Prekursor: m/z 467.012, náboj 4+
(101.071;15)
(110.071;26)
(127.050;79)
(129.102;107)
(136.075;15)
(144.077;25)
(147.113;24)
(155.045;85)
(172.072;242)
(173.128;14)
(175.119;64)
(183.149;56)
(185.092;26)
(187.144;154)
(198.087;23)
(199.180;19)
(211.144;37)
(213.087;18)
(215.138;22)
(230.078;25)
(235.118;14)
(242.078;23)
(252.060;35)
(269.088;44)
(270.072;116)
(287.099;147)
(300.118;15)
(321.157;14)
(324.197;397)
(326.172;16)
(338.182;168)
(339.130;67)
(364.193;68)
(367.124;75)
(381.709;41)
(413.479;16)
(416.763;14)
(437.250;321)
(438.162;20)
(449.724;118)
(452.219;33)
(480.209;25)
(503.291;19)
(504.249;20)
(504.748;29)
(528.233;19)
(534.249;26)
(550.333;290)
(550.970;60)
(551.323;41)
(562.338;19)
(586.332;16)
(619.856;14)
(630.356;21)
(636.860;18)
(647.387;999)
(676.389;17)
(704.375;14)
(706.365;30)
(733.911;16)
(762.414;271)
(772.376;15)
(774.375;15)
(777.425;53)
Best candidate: TIPSDIDYKHVHALKK, 90%
Modified residues: none; Explained intensity: 11%; Cleavages seen: 8 of 15; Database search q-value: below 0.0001; Protein: tRNA uridine 5-carboxymethylaminomethyl modification enzyme MnmG (mnmG, B2UQB0); Measured neutral mass: 1864.019 Da; Stretches of unproven order: T1-I2, Y8-K9, H10-K15
Matched peaks: 147.113 (y1) | 416.763 (y7++) | 562.338 (y9++) | 619.856 (y10++) | 676.389 (y11++) | 733.911 (y12++) | 777.425 (y13++) | 550.970 (y14+++) | 413.479 (y14++++) | 215.138 (b2) | 129.102 (y1-H2O) | 187.144 (a2) | 110.071 (H immonium) | 136.075 (Y immonium)
Probably mixed in: GNDPIVYR (2+), giving 172.072 (b2) | 175.119 (y1) | 287.099 (b3) | 338.182 (y2) | 437.250 (y3) | 550.333 (y4) | 647.387 (y5) | 762.414 (y6)

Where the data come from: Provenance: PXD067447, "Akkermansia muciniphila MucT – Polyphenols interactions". The sample is from Akkermansia muciniphila ATCC BAA-835. Proteins were proteolysed with trypsin. Data were collected with HCD fragmentation on Orbitrap Exploris 480.